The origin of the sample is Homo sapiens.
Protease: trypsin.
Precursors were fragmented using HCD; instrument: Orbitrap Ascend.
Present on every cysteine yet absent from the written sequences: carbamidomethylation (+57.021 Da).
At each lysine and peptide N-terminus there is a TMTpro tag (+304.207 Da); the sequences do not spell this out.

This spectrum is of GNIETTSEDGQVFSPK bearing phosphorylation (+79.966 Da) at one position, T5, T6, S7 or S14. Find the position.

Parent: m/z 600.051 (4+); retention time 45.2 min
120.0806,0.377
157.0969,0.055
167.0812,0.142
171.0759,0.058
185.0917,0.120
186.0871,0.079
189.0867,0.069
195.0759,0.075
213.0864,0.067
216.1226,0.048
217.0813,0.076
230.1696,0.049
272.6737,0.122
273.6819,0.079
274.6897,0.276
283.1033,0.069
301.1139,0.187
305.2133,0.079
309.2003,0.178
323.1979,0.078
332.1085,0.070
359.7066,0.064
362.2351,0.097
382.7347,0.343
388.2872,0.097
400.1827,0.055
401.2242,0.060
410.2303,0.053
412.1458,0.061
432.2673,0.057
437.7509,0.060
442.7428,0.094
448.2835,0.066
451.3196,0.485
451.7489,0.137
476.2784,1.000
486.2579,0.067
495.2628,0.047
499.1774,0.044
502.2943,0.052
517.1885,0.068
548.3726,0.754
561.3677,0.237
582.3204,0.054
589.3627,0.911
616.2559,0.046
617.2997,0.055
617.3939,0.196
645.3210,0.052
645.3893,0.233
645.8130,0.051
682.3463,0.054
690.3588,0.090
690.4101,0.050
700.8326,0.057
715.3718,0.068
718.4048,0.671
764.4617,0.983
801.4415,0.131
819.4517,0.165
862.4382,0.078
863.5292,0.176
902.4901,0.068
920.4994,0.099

The peptide is GNIETTSEDGQVFS[Phospho]PK; the site is S14. With the modification on S14 there is a fit to y3 at 715.3718 and y4 at 862.4382; with it on S7 there is not. A fit to y3 at 715.3718, y4 at 862.4382 and b6 at 920.4994 is obtained with S14 and not with T6. S14 accounts for b5 at 819.4517, y4 at 862.4382 and b6 at 920.4994, which T5 cannot do.

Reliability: confident, 99%
Fragment assignments:
y1 +K	451.3196
y2 +P	548.3726
y2++	274.6897
y3 +S[Phospho]	715.3718
y4 +F	862.4382
b1 +G	362.2351
b2 +N	476.2784
b3 +I	589.3627
b4 +E	718.4048
b5 +T	819.4517
b6 +T	920.4994
y3-H3PO4	617.3939
y3-H3PO4++	309.2003
y4-H3PO4	764.4617
y4-H3PO4++	382.7347
y5-H3PO4	863.5292
y5-H3PO4++	432.2673
y8-H3PO4++	582.3204
y10-H3PO4++	690.3588
b5-H2O	801.4415
b6-H2O	902.4901
a2	448.2835
a3	561.3677
a4	690.4101
internal TS-H2O	171.0759
internal GQ	186.0871
internal TS	189.0867
internal SE	217.0813
internal DGQ	301.1139
internal SED	332.1085
internal DGQV	400.1827
Imm-F	120.0806
intact tag	305.2133